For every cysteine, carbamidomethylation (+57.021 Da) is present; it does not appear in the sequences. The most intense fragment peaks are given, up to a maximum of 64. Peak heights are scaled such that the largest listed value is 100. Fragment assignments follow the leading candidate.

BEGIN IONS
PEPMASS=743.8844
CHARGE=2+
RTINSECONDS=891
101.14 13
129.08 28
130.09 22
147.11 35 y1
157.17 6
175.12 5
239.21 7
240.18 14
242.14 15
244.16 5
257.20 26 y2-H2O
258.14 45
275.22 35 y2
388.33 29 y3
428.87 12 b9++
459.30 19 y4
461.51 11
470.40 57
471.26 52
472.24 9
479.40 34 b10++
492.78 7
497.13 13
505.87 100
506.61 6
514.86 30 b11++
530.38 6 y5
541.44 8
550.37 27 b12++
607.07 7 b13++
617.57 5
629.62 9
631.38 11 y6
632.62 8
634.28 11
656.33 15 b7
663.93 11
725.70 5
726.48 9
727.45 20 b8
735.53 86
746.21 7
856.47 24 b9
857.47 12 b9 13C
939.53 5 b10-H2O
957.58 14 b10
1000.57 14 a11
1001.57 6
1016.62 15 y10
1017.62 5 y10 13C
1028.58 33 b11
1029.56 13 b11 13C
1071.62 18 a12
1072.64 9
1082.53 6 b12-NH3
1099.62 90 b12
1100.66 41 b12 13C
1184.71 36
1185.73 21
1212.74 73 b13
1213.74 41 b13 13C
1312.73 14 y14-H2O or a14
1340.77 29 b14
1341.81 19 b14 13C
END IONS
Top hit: RAAGDGQAETAALQK
Estimated confidence: near certain, 99%
PTMs: none; Elemental formula: C60H103N21O23; Theoretical neutral mass: 1485.7536 Da; Bonds covered: 9 of 14; Source protein: G protein gamma domain-containing protein (TGME49_252880, S8FDT0); Organism: Toxoplasma gondii; Neutral mass: 1485.754 Da; Residues the ladder does not order: R1-D5, G6-Q7

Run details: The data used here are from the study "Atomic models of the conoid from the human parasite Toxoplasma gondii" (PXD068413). Organism of origin: Toxoplasma gondii. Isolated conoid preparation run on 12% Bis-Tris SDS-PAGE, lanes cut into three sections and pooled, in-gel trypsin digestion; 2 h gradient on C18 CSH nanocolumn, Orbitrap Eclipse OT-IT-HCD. The protein sample was treated with trypsin for digestion. Acquisition was done on Orbitrap Eclipse. Fragment masses are of low resolution, good to about 0.5 m/z.